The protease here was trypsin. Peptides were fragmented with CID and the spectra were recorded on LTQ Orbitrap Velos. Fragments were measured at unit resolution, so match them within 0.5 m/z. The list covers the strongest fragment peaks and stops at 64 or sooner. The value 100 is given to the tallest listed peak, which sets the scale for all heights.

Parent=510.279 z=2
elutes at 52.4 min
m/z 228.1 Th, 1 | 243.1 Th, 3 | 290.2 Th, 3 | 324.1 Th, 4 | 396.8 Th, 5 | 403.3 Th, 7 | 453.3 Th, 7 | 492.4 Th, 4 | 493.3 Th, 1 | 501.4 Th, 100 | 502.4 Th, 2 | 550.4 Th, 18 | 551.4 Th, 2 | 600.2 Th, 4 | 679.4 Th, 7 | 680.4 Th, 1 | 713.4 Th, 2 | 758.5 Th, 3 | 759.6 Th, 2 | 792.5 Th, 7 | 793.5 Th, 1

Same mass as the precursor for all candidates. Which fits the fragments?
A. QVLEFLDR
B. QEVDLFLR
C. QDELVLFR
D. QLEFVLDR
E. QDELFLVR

A, sequence QVLEFLDR. Matched b and y ion counts: 7 for A, 0 for B, 1 for C, 3 for D and 1 for E.

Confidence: almost certain
Fragment annotation: 290.2 y2; 403.3 y3; 550.4 y4; 679.4 y5; 792.5 y6; 396.8 y6++; 324.1 b3-NH3; 453.3 b4-NH3; 600.2 b5-NH3; 713.4 b6-NH3; 501.4 p-H2O++; 551.4 y4 M+1; 680.4 y5 M+1; 793.5 y6 M+1